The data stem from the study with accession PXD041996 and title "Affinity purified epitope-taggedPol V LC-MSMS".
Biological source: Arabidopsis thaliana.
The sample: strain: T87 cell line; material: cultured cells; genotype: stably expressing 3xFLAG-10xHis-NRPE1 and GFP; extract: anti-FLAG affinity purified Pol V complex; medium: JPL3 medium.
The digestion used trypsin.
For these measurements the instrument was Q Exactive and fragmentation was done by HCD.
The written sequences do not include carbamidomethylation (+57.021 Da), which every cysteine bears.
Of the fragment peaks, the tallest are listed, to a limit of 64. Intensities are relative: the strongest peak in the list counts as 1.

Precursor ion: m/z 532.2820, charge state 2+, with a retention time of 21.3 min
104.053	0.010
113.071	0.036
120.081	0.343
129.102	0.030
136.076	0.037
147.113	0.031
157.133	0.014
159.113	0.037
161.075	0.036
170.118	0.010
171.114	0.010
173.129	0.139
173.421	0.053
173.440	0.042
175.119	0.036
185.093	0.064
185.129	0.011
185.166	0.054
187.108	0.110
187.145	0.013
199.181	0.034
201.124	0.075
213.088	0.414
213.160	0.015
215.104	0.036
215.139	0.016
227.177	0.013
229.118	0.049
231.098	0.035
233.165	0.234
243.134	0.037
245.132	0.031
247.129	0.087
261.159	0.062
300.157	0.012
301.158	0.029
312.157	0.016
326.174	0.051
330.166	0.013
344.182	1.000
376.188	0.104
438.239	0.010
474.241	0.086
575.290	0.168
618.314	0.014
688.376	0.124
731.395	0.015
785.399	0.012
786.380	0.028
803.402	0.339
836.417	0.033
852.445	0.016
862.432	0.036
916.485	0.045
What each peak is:
175.12 → y1
474.24 → y4
575.29 → y5
688.38 → y6
803.40 → y7
916.49 → y8
261.16 → b2
376.19 → b3
786.38 → y7-NH3
233.17 → a2
312.16 → DLT-H2O internal
330.17 → DLT internal
120.08 → immonium F
Candidate peptides:
* FLDLTGQNR, 99%
Modified residues: none
Formula: C46H74N14O15
Error: +3.4 ppm
Measured neutral mass: 1062.549 Da
Order not fixed by the main ion series: G6-N8